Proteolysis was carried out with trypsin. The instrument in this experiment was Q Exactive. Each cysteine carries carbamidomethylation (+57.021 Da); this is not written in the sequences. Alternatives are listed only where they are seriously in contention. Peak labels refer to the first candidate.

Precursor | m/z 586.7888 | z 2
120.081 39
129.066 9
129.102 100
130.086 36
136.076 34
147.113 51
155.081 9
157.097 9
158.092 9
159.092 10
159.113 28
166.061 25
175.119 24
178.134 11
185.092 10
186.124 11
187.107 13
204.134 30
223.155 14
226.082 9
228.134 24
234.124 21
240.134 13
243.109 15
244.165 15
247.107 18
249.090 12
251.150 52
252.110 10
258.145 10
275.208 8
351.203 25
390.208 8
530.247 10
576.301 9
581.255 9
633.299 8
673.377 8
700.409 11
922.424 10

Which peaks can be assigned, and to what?
147.113 y(1), 204.134 y(2), 351.203 y(3), 581.255 y(5), 922.424 y(8), 530.247 y(9)^2, 251.150 b(2), 129.102 y(1)-H2O, 130.086 y(1)-NH3, 186.124 y(2)-H2O, 187.107 y(2)-NH3, 223.155 a(2), 120.081 Imm-F

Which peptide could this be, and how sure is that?
  LHNQVDDFGK, probability 99%

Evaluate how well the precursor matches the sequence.
Calculated m/z 586.7884 implies an error of +0.7 ppm.

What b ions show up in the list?
b2.

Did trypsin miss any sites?
Count: 0.

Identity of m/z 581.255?
m/z 581.255 is y(5): the last 5 residues (DDFGK), charge 1+.